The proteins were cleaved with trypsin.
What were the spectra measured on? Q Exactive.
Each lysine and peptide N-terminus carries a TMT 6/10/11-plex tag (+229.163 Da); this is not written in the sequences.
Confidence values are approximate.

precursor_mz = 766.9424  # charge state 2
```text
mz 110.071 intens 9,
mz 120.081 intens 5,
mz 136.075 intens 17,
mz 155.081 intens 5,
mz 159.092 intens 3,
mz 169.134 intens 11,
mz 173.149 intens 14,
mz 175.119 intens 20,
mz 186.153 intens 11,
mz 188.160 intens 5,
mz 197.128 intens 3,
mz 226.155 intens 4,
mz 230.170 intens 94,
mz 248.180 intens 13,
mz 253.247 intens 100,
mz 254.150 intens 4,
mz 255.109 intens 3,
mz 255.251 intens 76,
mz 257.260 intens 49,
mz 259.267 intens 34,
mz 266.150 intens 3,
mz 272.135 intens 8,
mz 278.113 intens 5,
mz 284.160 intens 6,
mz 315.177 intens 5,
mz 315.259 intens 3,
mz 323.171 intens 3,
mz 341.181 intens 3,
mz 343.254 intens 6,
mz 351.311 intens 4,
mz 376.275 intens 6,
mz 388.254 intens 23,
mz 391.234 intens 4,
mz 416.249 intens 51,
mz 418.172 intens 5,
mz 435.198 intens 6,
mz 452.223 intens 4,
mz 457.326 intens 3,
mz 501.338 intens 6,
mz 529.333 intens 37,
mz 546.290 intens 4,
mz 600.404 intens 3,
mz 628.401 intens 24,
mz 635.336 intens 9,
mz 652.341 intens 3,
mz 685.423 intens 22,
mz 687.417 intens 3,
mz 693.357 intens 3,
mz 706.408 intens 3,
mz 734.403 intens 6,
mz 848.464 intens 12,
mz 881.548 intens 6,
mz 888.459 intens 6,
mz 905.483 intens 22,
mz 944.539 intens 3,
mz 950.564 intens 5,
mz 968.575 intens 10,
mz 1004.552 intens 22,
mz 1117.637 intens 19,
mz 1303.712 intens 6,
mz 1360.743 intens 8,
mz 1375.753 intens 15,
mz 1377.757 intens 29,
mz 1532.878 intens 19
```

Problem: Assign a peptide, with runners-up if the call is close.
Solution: WLVGPVSLYNR [0.99]

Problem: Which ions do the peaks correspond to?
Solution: 136.075 -> immonium Y; 159.092 -> immonium W; 175.119 -> y1; 230.170 -> cleaved tag; 254.150 -> internal VGP; 266.150 -> internal PVS-H2O; 272.135 -> y2-NH3; 284.160 -> internal PVS; 341.181 -> internal GPVS; 388.254 -> a1; 416.249 -> b1; 435.198 -> y3-NH3; 452.223 -> y3; 501.338 -> a2; 529.333 -> b2; 600.404 -> a3; 628.401 -> b3; 652.341 -> y5; 685.423 -> b4; 848.464 -> y7; 881.548 -> b6; 888.459 -> y8-NH3; 905.483 -> y8; 950.564 -> b7-H2O; 968.575 -> b7; 1004.552 -> y9; 1117.637 -> y10; 1532.878 -> prec

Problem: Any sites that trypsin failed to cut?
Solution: No, none.

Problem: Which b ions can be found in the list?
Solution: b1, b2, b3, b4, b6 and b7.

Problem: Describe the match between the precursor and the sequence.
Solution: theoretical_mz=766.9430; error=-0.7 ppm.